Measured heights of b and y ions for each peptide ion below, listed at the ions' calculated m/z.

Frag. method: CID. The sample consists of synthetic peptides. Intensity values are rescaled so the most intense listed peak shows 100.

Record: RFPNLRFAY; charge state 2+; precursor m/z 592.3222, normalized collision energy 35
(182.081 8) "y1"
(253.118 13) "y2"
(304.177 18) "b2"
(314.682 2) "b5^2+"
(392.732 93) "b6^2+"
(400.187 3) "y3"
(401.230 3) "b3"
(440.737 12) "y7^2+"
(466.267 18) "b7^2+"
(501.785 100) "b8^2+"
(514.272 7) "y8^2+"
(515.273 20) "b4"
(556.288 3) "y4"
(628.357 18) "b5"
(669.372 8) "y5"
(783.415 5) "y6"
(784.458 3) "b6"
(880.468 87) "y7"
(1002.563 3) "b8"
(1027.536 58) "y8"

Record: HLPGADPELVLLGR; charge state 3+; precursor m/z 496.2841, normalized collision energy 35
(175.119 2) "y1"
(232.140 40) "y2"
(251.150 2) "b2"
(279.192 4) "y5^2+"
(335.734 9) "y6^2+"
(345.224 53) "y3"
(409.196 11) "b8^2+"
(448.782 20) "y8^2+"
(458.309 60) "y4"
(465.738 67) "b9^2+"
(476.262 3) "b5"
(506.295 3) "y9^2+"
(515.272 57) "b10^2+"
(557.377 42) "y5"
(571.814 51) "b11^2+"
(591.289 18) "b6"
(618.851 4) "y12^2+"
(628.356 100) "b12^2+"
(656.867 9) "b13^2+"
(670.461 9) "y6"
(799.504 1) "y7"
(817.384 20) "b8"
(930.468 9) "b9"
(1029.536 3) "b10"
(1142.620 1) "b11"

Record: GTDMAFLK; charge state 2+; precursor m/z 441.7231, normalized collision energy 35
(147.113 6) "y1"
(159.076 20) "b2"
(260.197 6) "y2"
(274.103 6) "b3"
(362.689 5) "y6^2+"
(405.144 7) "b4"
(407.265 14) "y3"
(413.212 19) "y7^2+"
(476.181 7) "b5"
(478.302 23) "y4"
(609.343 19) "y5"
(623.249 6) "b6"
(724.370 100) "y6"
(736.333 16) "b7"

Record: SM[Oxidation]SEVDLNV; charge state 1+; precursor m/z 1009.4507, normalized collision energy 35
(451.149 6) "b4"
(460.240 1) "y4"
(550.218 20) "b5"
(559.309 9) "y5"
(665.245 31) "b6"
(688.351 3) "y6"
(775.383 13) "y7"
(778.329 100) "b7"
(892.372 74) "b8"

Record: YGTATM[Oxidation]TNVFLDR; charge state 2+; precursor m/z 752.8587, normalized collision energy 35
(221.092 2) "b2"
(290.146 14) "y2"
(322.140 8) "b3"
(393.177 8) "b4"
(403.230 26) "y3"
(432.732 1) "y7^2+"
(494.225 5) "b5"
(506.250 3) "y8^2+"
(550.298 100) "y4"
(556.774 15) "y9^2+"
(592.292 8) "y10^2+"
(641.260 7) "b6"
(642.816 31) "y11^2+"
(649.367 21) "y5"
(671.327 7) "y12^2+"
(742.308 3) "b7"
(763.410 32) "y6"
(856.351 4) "b8"
(864.457 62) "y7"
(955.419 26) "b9"
(1011.493 60) "y8"
(1102.487 9) "b10"
(1112.541 85) "y9"
(1183.578 23) "y10"
(1215.571 11) "b11"
(1284.625 3) "y11"
(1330.598 14) "b12"